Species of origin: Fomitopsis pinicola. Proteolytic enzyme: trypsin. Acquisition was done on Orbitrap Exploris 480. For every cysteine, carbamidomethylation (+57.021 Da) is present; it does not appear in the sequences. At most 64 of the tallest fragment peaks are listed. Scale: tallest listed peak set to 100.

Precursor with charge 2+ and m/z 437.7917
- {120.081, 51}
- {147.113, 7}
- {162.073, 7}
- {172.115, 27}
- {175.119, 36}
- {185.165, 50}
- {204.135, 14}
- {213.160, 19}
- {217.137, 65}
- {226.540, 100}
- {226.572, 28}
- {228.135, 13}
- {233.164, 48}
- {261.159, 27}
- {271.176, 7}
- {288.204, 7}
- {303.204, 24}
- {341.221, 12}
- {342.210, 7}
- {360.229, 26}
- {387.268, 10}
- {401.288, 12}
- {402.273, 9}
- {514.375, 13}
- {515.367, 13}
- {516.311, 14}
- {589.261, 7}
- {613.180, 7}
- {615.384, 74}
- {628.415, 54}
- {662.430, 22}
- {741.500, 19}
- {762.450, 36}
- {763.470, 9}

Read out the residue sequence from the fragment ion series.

Precursor neutral mass is 873.569 Da (m/z 437.7917, charge state 2+).

y-ion ladder, read starting at the C-terminus, from H2O plus a proton (19.018):
y1 147.113: +128.095 = K
y2 204.135: +57.022 = G
y3 303.204: +99.069 = V
y4 402.273: +99.069 = V
y6 662.430: +260.157 = perhaps F + L/I (order unknown)
Going from the last y ion to the whole peptide (MH+): 212.15 = perhaps L/I + V (order unknown)

Stepping through the b ions from the N-terminus, beginning from a proton (1.007):
b2 213.160: +212.153 = perhaps L/I + V (order unknown)
b3 360.229: +147.069 = F

Joining the ladders at b 360.229 and y 402.273: 113.08 = L/I

Sequence with mass gaps: <212.153>FLVVGK. Read L as L or I.

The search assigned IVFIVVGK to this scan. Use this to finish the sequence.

IV accounts for the 212.153 gap (calc. 212.152).
Whole peptide: calculated 873.569 Da, measured 873.569.

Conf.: 99%
Ions assigned: 120.081 immonium F | 147.113 y1 | 185.165 a2 | 204.135 y2 | 213.160 b2 | 303.204 y3 | 360.229 b3 | 402.273 y4 | 662.430 y6
Probable second peptide in the scan: MINLIIR [z=2] - 175.119 y1 | 288.204 y2 | 401.288 y3 | 514.375 y4 | 628.415 y5 | 741.500 y6